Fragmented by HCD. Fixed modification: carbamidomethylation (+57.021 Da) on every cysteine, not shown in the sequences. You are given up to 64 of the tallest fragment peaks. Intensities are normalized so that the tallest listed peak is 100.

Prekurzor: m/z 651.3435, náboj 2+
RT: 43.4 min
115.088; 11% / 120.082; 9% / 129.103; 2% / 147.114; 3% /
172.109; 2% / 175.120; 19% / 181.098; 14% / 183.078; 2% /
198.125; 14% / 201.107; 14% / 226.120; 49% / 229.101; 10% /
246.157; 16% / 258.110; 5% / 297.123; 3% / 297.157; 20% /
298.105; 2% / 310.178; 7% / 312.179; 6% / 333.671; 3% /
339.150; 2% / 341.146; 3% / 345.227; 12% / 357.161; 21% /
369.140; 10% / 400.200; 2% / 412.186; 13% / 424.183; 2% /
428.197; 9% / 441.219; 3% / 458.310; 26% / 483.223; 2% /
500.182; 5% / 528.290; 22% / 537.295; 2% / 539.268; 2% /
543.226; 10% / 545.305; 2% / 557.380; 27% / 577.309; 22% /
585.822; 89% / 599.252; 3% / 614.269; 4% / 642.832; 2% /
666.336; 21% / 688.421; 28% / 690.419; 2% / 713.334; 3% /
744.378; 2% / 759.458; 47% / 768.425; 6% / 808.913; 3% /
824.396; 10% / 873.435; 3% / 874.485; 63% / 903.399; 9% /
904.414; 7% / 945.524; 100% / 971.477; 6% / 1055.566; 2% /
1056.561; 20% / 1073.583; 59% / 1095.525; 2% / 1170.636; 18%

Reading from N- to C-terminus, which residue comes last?
Arginine, i.e. R.

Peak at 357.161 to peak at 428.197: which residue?
The match is alanine (A): gap 71.036, residue mass 71.037.

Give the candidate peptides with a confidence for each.
MPQADAMVLVAR
Estimated probability: 0.99

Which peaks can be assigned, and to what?
175.120 y1, 198.125 int(PQ-CO), 201.107 a2, 226.120 int(PQ), 229.101 b2, 246.157 y2, 258.110 int(ADA), 297.157 int(PQA), 339.150 b3-H2O, 345.227 y3, 357.161 b3, 412.186 int(PQAD), 428.197 b4, 458.310 y4, 483.223 int(PQADA), 528.290 y10-H2O^2+, 537.295 y10^2+, 543.226 b5, 557.380 y5, 577.309 y11-NH3^2+, 585.822 y11^2+, 614.269 b6, 642.832 prec-NH3^2+, 688.421 y6, 759.458 y7, 874.485 y8, 945.524 y9, 1055.566 y10-H2O, 1056.561 y10-NH3, 1073.583 y10, 1170.636 y11

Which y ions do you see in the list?
y1, y2, y3, y4, y5, y6, y7, y8, y9, y10 and y11.

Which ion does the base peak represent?
The m/z 945.524 peak is y9, meaning the last 9 residues (ADAMVLVAR), charge 1+.

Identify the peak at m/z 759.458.
m/z 759.458 is assigned as y7, that is, the last 7 residues (AMVLVAR), charge 1+.